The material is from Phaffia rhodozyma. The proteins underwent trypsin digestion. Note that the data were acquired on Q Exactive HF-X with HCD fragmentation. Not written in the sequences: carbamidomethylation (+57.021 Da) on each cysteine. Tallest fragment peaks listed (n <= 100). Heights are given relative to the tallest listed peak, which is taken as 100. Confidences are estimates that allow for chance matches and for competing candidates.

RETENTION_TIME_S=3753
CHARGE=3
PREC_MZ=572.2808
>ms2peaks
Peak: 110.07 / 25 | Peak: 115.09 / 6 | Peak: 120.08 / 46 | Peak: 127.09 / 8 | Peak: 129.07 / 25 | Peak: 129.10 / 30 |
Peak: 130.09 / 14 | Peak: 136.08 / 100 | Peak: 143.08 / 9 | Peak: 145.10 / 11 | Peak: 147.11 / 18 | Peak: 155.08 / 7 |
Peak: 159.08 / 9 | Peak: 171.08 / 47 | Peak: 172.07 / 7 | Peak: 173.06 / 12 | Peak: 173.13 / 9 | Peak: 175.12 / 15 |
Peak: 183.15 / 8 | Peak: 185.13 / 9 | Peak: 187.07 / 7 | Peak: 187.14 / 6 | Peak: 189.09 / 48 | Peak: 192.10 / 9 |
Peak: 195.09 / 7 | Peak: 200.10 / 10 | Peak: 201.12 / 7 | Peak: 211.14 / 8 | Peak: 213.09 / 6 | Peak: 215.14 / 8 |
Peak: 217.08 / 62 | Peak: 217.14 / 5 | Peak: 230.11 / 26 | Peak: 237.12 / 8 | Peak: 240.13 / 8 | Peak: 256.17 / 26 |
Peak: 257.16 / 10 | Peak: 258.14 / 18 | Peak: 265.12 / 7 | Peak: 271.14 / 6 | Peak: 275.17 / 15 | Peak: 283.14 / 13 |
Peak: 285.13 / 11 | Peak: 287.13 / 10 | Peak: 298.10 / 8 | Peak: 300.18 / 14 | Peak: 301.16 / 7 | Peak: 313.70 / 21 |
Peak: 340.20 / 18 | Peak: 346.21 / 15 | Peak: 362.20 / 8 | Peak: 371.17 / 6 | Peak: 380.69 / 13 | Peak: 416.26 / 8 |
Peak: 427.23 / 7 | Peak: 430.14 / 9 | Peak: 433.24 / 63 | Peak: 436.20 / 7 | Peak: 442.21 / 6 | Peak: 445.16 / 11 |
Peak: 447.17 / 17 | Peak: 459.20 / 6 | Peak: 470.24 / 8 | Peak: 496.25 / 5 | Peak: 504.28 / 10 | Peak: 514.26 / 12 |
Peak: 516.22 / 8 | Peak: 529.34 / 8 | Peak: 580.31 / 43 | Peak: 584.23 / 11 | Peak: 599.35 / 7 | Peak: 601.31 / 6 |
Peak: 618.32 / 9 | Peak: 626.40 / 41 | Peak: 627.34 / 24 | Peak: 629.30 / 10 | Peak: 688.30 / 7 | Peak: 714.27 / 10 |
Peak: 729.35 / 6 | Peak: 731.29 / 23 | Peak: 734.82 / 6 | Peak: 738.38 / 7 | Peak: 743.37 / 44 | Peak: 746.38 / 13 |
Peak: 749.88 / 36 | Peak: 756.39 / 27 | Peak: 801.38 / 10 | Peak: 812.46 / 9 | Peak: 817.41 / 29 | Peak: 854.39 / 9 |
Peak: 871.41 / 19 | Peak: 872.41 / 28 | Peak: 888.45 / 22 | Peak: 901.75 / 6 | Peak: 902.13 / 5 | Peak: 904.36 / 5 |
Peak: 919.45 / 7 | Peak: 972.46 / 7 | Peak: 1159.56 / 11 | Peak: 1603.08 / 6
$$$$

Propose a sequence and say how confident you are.
TDPK(+114.04)SSLEYFSAQK, 0.99

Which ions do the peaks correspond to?
Y immonium = 136.08 | y4 = 433.24 | b2 = 217.08 | a2 = 189.09 | F immonium = 120.08 | y6 = 743.37 | y5 = 580.31 | y12++ = 749.88 | y1-H2O = 129.10 | y7 = 872.41 | internal PK(+114.04)SSLE = 756.39 | internal PK(+114.04)SSL = 627.34 | y1 = 147.11 | y2-NH3 = 258.14 | y2 = 275.17 | y3 = 346.21 | y1-NH3 = 130.09 | internal PK(+114.04)SS = 514.26 | y10 = 1159.56 | y2-H2O = 257.16 | internal SAQ = 287.13 | b8 = 972.46 | internal PK(+114.04)S = 427.23
Further peaks fit a co-eluting peptide: KPMTDDLTGEPLIQR, 3+, precursor 571.97. Ions: y1 = 175.12 | y3 = 416.26 | y4 = 529.34 | y5 = 626.40 | b6 = 688.30 | b7 = 801.38 | y7 = 812.46